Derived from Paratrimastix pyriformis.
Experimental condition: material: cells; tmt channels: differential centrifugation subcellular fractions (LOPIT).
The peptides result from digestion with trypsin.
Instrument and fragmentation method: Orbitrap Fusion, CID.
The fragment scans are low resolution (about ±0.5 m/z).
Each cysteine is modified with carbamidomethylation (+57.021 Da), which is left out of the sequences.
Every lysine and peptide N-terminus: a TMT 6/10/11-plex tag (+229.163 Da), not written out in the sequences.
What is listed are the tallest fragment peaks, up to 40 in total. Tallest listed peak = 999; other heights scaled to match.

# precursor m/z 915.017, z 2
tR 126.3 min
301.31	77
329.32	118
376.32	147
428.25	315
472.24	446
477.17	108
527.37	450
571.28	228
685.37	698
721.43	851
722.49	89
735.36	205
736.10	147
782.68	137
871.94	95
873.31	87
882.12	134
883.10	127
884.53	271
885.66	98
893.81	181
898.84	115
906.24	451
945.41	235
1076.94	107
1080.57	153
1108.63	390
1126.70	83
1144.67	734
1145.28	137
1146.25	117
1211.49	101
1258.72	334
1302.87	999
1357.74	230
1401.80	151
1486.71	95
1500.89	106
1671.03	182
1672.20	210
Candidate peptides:
1) LEVNPYYPFTK - 0.99
Modifications: only the fixed ones; Chemical formula: C83[13C]8H135N15[15N]2O22; Intensity explained: 57%; Backbone bonds with an ion: 8 of 10; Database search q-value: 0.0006; Protein match: DUF304 domain-containing protein (PAPYR_8251, A0ABQ8UFP2); Protein positions: 23-33; Order not fixed by the main ion series: P5-Y6, P8-F9
Peak annotations: 376.32 = y1 +K, 477.17 = y2 +T, 721.43 = y4 +PF, 884.53 = y5 +Y, 1144.67 = y7 +PY, 1258.72 = y8 +N, 1357.74 = y9 +V, 1486.71 = y10 +E, 472.24 = b2 +LE, 571.28 = b3 +V, 685.37 = b4 +N, 945.41 = b6 +PY, 1108.63 = b7 +Y, 1126.70 = y7-18, 1080.57 = a7, 906.24 = prec-18^2+, 722.49 = y4 iso1, 885.66 = y5 iso1